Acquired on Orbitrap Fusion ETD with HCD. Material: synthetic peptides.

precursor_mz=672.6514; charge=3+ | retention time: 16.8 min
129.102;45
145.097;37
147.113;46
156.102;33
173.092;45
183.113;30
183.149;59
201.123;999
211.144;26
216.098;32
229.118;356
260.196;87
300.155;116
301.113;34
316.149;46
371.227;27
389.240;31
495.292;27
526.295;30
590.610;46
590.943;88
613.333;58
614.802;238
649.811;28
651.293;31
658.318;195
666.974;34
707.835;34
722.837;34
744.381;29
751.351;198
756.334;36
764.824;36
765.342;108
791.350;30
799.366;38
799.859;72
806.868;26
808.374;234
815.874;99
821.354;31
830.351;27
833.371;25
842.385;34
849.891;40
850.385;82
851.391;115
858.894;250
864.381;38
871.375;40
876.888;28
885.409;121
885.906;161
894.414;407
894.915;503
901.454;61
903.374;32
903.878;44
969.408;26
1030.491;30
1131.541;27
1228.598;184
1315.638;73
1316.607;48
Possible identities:
#1 DIATNGESPTEC(+57.02)KSHELK	secure
Precursor mass error: +2.9 ppm; Bonds covered: 15 of 17; Measured neutral mass: 2014.932 Da; Termini: one end was not made by the enzyme; Order taken from the database: D1-I2, C12-K13
Peak assignments:
201.123	a_2
894.915	y_16²⁺ isotope
894.414	y_16²⁺
229.118	b_2
858.894	y_15²⁺
614.802	y_10²⁺
808.374	y_14²⁺
751.351	y_13²⁺
658.318	y_11²⁺
1228.598	y_10
885.906	y_16-NH3²⁺
300.155	b_3
260.196	y_2
850.385	y_15-NH3²⁺
1315.638	y_11
799.859	y_14-NH3²⁺
901.454	y_7
613.333	y_5
147.113	y_1
129.102	y_1-H2O
173.092	internal-AT
849.891	y_15-H2O²⁺
799.366	y_14-H2O²⁺
145.097	internal-AT-CO
666.974	precursor-NH3³⁺
301.113	internal-NGE
722.837	y_12²⁺
216.098	internal-TN
389.240	y_3
1030.491	y_8
526.295	y_4
649.811	y_11-NH3²⁺
1131.541	y_9
371.227	y_3-H2O
969.408	b_10-NH3